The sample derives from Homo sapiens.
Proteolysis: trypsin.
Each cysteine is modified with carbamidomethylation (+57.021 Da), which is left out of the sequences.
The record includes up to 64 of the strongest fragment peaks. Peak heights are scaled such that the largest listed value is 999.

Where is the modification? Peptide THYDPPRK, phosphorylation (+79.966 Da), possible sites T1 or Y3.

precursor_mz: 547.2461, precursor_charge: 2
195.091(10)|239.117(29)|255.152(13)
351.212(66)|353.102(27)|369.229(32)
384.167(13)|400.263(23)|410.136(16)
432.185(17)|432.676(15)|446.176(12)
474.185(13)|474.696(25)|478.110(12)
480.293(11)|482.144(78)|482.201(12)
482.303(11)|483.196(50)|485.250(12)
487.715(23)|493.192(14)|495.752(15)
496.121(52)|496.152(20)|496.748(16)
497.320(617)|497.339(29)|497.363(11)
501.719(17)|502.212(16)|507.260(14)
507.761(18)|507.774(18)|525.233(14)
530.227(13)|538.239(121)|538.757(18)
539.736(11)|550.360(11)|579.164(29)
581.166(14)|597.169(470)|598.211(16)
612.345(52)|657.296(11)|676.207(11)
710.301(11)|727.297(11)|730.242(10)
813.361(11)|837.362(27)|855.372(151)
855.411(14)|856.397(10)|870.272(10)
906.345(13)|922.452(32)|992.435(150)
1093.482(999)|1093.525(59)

Site assignment: Y3 (THY[Phospho]DPPRK). b2 at 239.117, y6 at 855.372 and y7 at 992.435 will fit Y3 but will not fit T1.

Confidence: high, 99%
Ion assignments:
  400.26 y3 +PRK
  497.32 y4 +P
  612.35 y5 +D
  855.37 y6 +Y[Phospho]
  992.44 y7 +H
  239.12 b2 +TH
  482.14 b3 +Y[Phospho]
  597.17 b4 +D
  474.19 b7²⁺ +PPR
  480.29 y4-NH3
  837.36 y6-H2O
  487.72 y7-H2O²⁺
  579.16 b4-H2O
  676.21 b5-H2O
  538.24 precursor-H2O²⁺
  1093.48 precursor
  351.21 internal PPR
  496.12 internal HY[Phospho]D